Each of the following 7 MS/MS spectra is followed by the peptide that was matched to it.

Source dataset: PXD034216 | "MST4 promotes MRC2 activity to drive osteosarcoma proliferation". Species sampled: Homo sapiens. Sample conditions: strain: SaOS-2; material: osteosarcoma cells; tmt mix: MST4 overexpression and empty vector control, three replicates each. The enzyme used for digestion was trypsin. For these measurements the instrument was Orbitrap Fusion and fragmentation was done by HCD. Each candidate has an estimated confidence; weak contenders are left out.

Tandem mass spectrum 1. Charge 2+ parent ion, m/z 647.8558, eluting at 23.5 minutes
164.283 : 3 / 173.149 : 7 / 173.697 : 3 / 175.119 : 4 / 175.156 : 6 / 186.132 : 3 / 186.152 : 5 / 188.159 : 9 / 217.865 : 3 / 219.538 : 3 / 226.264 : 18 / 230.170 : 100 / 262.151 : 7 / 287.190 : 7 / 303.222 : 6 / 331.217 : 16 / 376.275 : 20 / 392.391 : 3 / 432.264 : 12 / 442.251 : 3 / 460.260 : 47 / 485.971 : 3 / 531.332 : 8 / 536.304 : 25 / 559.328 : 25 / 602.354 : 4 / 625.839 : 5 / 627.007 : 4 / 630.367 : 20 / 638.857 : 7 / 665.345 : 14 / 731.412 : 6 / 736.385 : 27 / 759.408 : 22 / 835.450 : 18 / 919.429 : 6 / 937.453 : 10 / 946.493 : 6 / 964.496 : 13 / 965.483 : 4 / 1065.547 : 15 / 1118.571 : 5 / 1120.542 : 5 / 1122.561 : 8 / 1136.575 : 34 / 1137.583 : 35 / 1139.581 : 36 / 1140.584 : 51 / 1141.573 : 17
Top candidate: (+229.16)-TEVAEC(+57.02)K(+229.16)
Assignment confidence: 99%
Alternatives: n/a
PTMs: a TMT 6/10/11-plex tag on the N-terminus, carbamidomethylation on C6 and a TMT 6/10/11-plex tag on K7 | Molecular formula: C49[13C]8H97N11[15N]2O18S | Protein: General transcription factor 3C polypeptide 4 (GTF3C4, Q9UKN8) | Measured neutral mass: 1293.697 Da
Marked peaks:
whole tag: 230.170
b2: 460.260
y4: 736.385
b3: 559.328
y2: 536.304
b5: 759.408
b4: 630.367
y1: 376.275
y5: 835.450
b1: 331.217
y3: 665.345
y6: 964.496
a2: 432.264
a3: 531.332
prec-H2O 2+: 638.857
a1: 303.222
a5: 731.412
b6: 919.429
y6-H2O: 946.493
b2-H2O: 442.251

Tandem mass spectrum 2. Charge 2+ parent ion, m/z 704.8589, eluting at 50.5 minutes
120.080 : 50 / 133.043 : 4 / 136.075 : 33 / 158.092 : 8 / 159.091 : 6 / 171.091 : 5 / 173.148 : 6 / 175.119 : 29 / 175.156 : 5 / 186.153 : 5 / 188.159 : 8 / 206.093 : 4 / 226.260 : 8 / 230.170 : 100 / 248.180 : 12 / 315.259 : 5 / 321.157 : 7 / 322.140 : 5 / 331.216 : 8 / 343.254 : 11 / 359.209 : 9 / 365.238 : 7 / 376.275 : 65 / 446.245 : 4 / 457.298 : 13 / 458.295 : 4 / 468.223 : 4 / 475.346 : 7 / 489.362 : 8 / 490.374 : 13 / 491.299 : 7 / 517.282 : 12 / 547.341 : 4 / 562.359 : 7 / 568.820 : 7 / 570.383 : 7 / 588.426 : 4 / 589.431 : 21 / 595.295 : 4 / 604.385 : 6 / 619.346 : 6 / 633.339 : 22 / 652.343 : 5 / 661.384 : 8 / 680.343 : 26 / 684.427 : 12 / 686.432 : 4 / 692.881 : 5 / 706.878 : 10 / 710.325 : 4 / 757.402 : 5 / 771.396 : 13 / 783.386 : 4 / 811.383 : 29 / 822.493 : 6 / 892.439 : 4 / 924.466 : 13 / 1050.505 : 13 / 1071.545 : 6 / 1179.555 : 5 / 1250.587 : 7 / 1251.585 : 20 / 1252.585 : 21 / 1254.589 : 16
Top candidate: (+229.16)-ESAYMLFYR
Assignment confidence: 99%
Alternatives: n/a
PTMs: a TMT 6/10/11-plex tag on the N-terminus | Molecular formula: C63[13C]4H98N13[15N]O17S | Protein: Ubiquitin carboxyl-terminal hydrolase 40 (USP40, Q9NVE5) | Measured neutral mass: 1407.703 Da
Marked peaks:
whole tag: 230.170
imm. F: 120.080
imm. Y: 136.075
y1: 175.119
b5: 811.383
b4: 680.343
y8: 1050.505
b6: 924.466
b3: 517.282
b1: 359.209
y1-NH3: 158.092
a1: 331.216
y2-NH3: 321.157
b7: 1071.545
int SAY: 322.140
b2: 446.245
a5: 783.386
y3-NH3: 468.223
y6: 892.439

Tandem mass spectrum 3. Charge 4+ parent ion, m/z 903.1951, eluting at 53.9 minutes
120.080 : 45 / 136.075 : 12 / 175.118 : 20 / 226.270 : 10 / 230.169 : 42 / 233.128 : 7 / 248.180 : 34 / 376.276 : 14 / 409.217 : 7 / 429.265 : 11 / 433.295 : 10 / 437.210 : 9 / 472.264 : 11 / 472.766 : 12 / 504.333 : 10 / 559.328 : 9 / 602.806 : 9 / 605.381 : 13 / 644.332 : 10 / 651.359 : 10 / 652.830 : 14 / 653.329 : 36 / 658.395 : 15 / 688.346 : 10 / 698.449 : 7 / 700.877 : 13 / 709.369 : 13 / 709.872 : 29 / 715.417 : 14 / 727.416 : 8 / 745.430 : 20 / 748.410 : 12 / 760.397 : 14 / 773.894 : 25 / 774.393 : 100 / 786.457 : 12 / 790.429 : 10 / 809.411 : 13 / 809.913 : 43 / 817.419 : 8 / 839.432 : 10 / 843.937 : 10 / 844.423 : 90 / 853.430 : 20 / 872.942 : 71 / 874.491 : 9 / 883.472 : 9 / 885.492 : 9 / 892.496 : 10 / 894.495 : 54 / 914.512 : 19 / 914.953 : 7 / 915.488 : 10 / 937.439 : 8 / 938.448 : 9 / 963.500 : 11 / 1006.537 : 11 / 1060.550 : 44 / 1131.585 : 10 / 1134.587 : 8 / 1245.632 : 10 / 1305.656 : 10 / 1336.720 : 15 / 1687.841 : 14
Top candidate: (+229.16)-LESVSFNQTGPYNDPPGNAFNAPSQGLQFQR
Assignment confidence: 90%
Alternatives: n/a
PTMs: a TMT 6/10/11-plex tag on the N-terminus | Molecular formula: C157[13C]4H238N43[15N]O51 | Protein: Pre-mRNA cleavage complex 2 protein Pcf11 (PCF11, O94913) | Measured neutral mass: 3608.751 Da
Marked peaks:
imm. F: 120.080
y9: 1060.550
whole tag: 230.169
y1: 175.118
b5: 745.430
b4: 658.395
y6: 748.410
imm. Y: 136.075
b7: 1006.537
y8: 963.500
y12-NH3 2+: 688.346
y10: 1131.585
y11: 1245.632
b6: 892.496
b3: 559.328
b6-H2O: 874.491
int PPGNA: 437.210
b8: 1134.587
b5-H2O: 727.416
y17 2+: 914.953

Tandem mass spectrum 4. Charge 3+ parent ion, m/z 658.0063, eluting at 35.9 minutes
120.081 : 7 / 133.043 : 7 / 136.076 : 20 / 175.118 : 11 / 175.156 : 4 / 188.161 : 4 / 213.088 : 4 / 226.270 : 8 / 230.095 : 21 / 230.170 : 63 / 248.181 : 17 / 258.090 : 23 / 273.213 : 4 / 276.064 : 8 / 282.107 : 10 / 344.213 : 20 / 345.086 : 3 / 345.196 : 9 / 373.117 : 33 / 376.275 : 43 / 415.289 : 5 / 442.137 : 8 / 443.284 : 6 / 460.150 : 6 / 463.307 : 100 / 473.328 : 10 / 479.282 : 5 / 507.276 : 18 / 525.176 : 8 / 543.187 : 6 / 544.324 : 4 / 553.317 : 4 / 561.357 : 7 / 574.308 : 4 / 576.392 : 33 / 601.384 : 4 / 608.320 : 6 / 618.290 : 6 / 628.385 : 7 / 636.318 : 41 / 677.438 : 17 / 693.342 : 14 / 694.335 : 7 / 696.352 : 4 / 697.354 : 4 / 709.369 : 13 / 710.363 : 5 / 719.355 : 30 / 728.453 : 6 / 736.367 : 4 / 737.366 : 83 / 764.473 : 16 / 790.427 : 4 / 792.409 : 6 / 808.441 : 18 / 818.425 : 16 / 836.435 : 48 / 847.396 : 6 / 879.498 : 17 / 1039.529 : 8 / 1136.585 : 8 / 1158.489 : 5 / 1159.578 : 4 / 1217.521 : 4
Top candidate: (+229.16)-NYETVPC(+57.02)DSTISK(+229.16)
Assignment confidence: 99%
Alternatives: n/a
PTMs: a TMT 6/10/11-plex tag on the N-terminus, carbamidomethylation on C7 and a TMT 6/10/11-plex tag on K13 | Molecular formula: C79[13C]8H140N18[15N]2O29S | Protein: Adhesion G-protein coupled receptor G6 (ADGRG6, Q86SQ4) | Measured neutral mass: 1970.997 Da
Marked peaks:
y2: 463.307
b4: 737.366
whole tag: 230.170
b5: 836.435
y1: 376.275
b3: 636.318
y3: 576.392
int PC(+57.02)D: 373.117
b4-H2O: 719.355
int PC(+57.02): 258.090
int PC(+57.02)-CO: 230.095
b1: 344.213
imm. Y: 136.076
a5: 808.441
b2: 507.276
y4: 677.438
y6: 879.498
b5-H2O: 818.425
y5: 764.473
a4: 709.369
int C(+57.02)D: 276.064
y7: 1039.529
y8: 1136.585
imm. C(cam): 133.043
a3: 608.320
int PC(+57.02)DS: 460.150
a2: 479.282

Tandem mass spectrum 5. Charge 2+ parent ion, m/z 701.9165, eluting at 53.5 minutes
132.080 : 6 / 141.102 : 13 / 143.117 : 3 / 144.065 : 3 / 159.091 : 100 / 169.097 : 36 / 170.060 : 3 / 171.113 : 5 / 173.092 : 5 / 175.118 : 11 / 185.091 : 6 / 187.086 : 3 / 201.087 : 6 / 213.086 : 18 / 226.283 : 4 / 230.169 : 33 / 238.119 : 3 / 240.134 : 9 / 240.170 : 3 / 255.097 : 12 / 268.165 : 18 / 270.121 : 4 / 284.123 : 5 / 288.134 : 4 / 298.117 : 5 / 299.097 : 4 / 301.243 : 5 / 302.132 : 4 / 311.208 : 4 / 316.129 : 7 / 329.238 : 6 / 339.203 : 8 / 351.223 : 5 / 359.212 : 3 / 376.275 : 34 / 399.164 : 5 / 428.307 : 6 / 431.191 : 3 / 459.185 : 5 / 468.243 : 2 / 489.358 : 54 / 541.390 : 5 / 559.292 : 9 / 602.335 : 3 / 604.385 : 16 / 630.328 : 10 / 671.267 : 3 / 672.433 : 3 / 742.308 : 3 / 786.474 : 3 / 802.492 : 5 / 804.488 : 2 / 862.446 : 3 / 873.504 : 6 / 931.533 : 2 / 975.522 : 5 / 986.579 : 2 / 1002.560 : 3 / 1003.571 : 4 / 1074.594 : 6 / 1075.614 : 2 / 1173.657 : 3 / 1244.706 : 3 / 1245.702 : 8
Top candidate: (+229.16)-VVIMNSILER
Assignment confidence: 90%
Alternatives: n/a
PTMs: a TMT 6/10/11-plex tag on the N-terminus | Molecular formula: C59[13C]4H112N15[15N]O17S | Protein: Mediator of RNA polymerase II transcription subunit 24 (MED24, O75448) | Measured neutral mass: 1401.818 Da
Marked peaks:
whole tag: 230.169
y1: 175.118
y9: 1074.594
b1: 329.238
b2: 428.307
b6: 873.504
b3: 541.390
a1: 301.243
y8: 975.522
b4: 672.433
y7: 862.446
b5: 786.474
b7: 986.579

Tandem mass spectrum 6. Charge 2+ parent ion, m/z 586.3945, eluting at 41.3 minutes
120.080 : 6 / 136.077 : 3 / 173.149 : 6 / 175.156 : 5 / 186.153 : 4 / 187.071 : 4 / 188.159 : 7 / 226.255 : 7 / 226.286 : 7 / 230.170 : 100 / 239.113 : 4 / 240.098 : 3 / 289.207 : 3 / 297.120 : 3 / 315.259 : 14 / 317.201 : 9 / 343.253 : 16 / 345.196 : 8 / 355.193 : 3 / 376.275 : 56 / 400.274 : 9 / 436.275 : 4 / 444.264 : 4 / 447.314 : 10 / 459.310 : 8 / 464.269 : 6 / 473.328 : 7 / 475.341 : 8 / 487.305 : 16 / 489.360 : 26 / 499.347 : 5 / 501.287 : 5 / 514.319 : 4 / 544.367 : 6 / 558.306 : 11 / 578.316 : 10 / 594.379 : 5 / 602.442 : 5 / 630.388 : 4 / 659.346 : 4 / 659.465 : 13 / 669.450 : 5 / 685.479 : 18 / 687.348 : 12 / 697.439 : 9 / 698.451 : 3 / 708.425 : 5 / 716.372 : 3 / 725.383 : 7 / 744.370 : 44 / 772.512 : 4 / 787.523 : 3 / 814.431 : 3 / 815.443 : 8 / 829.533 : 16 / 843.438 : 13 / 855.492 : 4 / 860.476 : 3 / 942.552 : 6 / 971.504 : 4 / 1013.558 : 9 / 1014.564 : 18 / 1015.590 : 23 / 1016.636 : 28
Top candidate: (+229.16)-LGVPTVK(+229.16)
Assignment confidence: 90%
Alternatives: n/a
PTMs: a TMT 6/10/11-plex tag on the N-terminus and a TMT 6/10/11-plex tag on K7 | Molecular formula: C49[13C]8H100N10[15N]2O13 | Protein: Protocadherin Fat 4 (FAT4, Q6V0I7) | Measured neutral mass: 1170.774 Da
Marked peaks:
whole tag: 230.170
y1: 376.275
b1: 343.253
y6: 829.533
a1: 315.259
b5: 697.439
b2: 400.274
y2: 475.341
a5: 669.450
b3: 499.347
y5: 772.512

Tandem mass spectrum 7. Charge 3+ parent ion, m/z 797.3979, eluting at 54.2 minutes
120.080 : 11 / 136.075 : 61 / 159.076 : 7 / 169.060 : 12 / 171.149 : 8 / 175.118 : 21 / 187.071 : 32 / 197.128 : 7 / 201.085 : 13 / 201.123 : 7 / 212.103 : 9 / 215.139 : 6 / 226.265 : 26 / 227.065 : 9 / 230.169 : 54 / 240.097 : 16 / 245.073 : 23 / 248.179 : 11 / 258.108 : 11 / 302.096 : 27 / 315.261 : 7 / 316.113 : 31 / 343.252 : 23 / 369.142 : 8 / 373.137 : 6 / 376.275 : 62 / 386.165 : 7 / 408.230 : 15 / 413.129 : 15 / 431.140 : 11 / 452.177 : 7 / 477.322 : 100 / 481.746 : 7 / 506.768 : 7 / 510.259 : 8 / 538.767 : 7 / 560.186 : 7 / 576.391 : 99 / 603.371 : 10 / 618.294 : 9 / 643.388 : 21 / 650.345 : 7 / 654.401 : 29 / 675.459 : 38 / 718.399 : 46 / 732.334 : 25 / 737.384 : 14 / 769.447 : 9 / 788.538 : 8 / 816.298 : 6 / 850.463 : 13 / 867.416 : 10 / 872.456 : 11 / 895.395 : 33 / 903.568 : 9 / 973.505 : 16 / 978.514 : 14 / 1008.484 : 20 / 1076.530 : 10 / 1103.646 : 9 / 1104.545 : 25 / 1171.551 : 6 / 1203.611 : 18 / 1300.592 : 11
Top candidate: (+42.01)-SGEDEQQEQTIAEDLVVTK(+229.16)
Assignment confidence: 99%
Alternatives: n/a
PTMs: acetylation on the N-terminus and a TMT 6/10/11-plex tag on K19 | Molecular formula: C97[13C]4H165N24[15N]O41 | Protein: Proliferation-associated protein 2G4 (PA2G4, Q9UQ80) | Measured neutral mass: 2389.172 Da
Marked peaks:
y2: 477.322
y3: 576.391
y1: 376.275
whole tag: 230.169
y4: 675.459
b2: 187.071
b3: 316.113
int GED: 302.096
b4-H2O: 413.129
b2-H2O: 169.060
b4: 431.140
y8: 1103.646
y6: 903.568
y5: 788.538
int EQQ: 386.165
b5: 560.186
a2: 159.076
b7: 816.298
int DEQ: 373.137